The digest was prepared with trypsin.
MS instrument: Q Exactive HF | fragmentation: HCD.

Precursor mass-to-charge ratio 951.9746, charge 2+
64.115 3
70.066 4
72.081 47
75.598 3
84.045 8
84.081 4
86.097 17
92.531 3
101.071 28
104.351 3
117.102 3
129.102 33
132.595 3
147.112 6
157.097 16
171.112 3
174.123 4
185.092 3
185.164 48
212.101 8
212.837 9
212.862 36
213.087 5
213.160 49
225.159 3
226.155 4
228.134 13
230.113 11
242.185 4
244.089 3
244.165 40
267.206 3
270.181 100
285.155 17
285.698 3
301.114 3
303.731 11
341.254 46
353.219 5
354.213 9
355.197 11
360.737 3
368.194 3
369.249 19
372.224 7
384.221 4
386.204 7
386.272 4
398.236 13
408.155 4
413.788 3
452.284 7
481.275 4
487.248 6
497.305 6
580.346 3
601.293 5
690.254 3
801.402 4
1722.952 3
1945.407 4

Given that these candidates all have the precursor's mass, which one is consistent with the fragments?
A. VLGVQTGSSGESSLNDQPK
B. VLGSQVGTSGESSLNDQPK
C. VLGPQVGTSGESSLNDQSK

Answer: A
Matched ions (b and y): 10 for A, 8 for B and 3 for C.

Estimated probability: 0.99
Peak assignments: imm P (70.066), imm V (72.081), imm E-H2O (84.045), imm K-NH3 (84.081), imm L/I (86.097), imm Q (101.071), y1-H2O (129.102), y1 (147.112), internal-GV (157.097), internal-LG (171.112), a2 (185.164), internal-QT-H2O (212.101), b2 (213.160), y2-H2O (226.155), internal-VQ (228.134), internal-QT (230.113), a3 (242.185), y2 (244.165), b3 (270.181), internal-GVQ (285.155), a4 (341.254), y3-H2O (354.213), y3-NH3 (355.197), b4 (369.249), y3 (372.224), internal-GVQT (386.204), internal-LGVQ (398.236), y4 (487.248), b5 (497.305), b6-H2O (580.346), y5 (601.293), y7 (801.402)